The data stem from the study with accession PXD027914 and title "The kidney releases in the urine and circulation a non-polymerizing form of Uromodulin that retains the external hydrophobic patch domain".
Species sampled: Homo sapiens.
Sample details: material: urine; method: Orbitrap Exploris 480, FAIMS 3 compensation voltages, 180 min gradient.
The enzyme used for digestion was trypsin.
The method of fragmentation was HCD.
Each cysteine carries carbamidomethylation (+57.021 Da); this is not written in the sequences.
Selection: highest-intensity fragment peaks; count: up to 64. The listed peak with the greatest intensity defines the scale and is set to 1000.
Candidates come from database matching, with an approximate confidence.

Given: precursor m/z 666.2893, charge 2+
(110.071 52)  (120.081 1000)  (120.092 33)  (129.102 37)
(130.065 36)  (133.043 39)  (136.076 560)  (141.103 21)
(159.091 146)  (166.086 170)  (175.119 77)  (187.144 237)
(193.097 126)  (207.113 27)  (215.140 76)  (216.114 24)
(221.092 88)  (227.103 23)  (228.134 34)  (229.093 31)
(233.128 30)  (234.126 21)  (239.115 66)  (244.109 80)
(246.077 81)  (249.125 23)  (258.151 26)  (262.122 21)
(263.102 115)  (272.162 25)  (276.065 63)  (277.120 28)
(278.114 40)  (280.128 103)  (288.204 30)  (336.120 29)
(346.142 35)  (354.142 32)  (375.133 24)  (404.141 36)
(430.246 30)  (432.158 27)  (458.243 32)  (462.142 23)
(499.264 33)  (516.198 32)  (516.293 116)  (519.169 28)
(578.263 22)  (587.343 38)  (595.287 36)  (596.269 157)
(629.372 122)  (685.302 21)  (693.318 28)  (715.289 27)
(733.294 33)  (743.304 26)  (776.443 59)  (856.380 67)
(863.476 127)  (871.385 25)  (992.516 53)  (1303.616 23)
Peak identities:
immonium F 120.081
immonium Y 136.076
a2+ 187.144
y1+ 166.086
immonium W 159.091
int(GY-CO) 193.097
y2-NH3+ 263.102
y2+ 280.128
int(GY) 221.092
int(GW) 244.109
b2+ 215.140
int(CD) 276.065
int(YN) 278.114
immonium C(cam) 133.043
int(GWC) 404.141
b6+ 733.294
b4+ 458.243
a4+ 430.246
int(GWCD) 519.169
b6-H2O+ 715.289
int(CDVG) 432.158
b3+ 272.162
b8-H2O+ 871.385
int(CDV) 375.133
int(GW-CO) 216.114
int(WCD) 462.142
What it could be:
1) TLGWCDVGYNF, probability 99%
Modified residues: only the fixed ones
Calculated monoisotopic mass: 1330.5652 Da
Precursor mass error: -0.9 ppm
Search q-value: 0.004
Protein: Peptidoglycan recognition protein 1 (PGLYRP1, O75594)
Location: 87-97
Protein's organism: Homo sapiens
Precursor neutral mass: 1330.564 Da
Peptide ends: one end was not made by the enzyme
Residues whose order the peaks leave open: T1-L2, C5-D6, V7-Y9